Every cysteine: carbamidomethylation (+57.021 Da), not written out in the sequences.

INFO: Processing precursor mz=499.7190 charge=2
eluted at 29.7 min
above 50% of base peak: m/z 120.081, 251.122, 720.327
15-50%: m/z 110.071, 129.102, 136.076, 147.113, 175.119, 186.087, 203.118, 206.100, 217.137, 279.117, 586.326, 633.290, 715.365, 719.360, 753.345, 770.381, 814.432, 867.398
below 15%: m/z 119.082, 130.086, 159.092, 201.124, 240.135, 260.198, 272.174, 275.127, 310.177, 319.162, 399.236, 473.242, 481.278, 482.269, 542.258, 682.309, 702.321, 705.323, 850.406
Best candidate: MFSPMEEK
Match confidence: very strong
PTMs: none
Monoisotopic mass: 997.4249 Da
Error: -1.4 ppm
Bonds covered: 4 of 7
From protein: AF4/FMR2 family member 4 (Aff4, Q9ESC8)
Residues: 687-694
Measured neutral mass: 997.423 Da
Order taken from the database: P4-E7
Fragment assignments:
ion	m/z
F immonium	120.08
y1-H2O	129.10
y1-NH3	130.09
y1	147.11
a2	251.12
b2	279.12
y5	633.29
y6-H2O	702.32
y6	720.33
y7	867.40

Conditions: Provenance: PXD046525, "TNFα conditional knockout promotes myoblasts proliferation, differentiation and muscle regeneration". This one is from Mus musculus. Recorded for this sample: material: primary myoblasts; genotype: floxed control (Tnf flox); time: 2 days differentiation; extract: nuclear protein fraction. The peptides come from proteins digested with trypsin. Instrument: Orbitrap Exploris 480; fragmentation: HCD.